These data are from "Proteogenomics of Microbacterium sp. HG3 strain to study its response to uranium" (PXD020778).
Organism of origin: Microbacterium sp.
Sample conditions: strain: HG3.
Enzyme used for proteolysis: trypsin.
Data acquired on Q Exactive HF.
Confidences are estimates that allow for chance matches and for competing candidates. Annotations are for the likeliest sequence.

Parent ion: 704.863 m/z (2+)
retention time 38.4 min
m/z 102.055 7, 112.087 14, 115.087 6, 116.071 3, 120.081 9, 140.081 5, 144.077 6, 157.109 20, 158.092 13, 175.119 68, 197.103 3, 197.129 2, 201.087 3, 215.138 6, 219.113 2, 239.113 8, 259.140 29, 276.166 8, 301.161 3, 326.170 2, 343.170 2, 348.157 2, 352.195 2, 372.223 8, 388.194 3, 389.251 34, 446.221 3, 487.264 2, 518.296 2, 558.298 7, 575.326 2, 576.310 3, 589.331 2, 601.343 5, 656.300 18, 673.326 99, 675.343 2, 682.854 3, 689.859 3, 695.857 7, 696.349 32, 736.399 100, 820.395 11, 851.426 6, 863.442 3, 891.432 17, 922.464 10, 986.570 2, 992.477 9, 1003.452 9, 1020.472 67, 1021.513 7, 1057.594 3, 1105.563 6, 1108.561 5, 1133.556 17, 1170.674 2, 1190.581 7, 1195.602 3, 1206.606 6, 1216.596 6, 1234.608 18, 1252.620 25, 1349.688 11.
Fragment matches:
102.055	imm(E)
112.087	imm(R-NH3)
120.081	imm(F)
157.109	y1-H2O
158.092	y1-NH3
175.119	y1
197.103	b2-NH3
197.129	internal IT-H2O
201.087	internal AE
215.138	internal IT
219.113	internal FA
259.140	y2-NH3
276.166	y2
301.161	b3
348.157	internal FAE
372.223	y3-NH3
388.194	b4
389.251	y3
446.221	b9 2+
487.264	b5
518.296	y4
558.298	b6
589.331	y5
656.300	b7-NH3
673.326	b7
695.857	parent-H2O 2+
696.349	parent-NH3 2+
736.399	y6
820.395	b8
851.426	y7
863.442	a9
891.432	b9
922.464	y8
992.477	a10
1003.452	b10-NH3
1020.472	b10
1105.563	a11
1108.561	y10
1133.556	b11
1195.602	y11
1206.606	a12
1216.596	b12-H2O
1234.608	b12
1252.620	y12
Ranking: {"RGSSVADFAEITR": 0.99}
PTMs: none
Chemical formula: C59H97N19O21
Theoretical neutral mass: 1407.7106 Da
Observed mass: 1407.711 Da
Order not fixed by the main ion series: none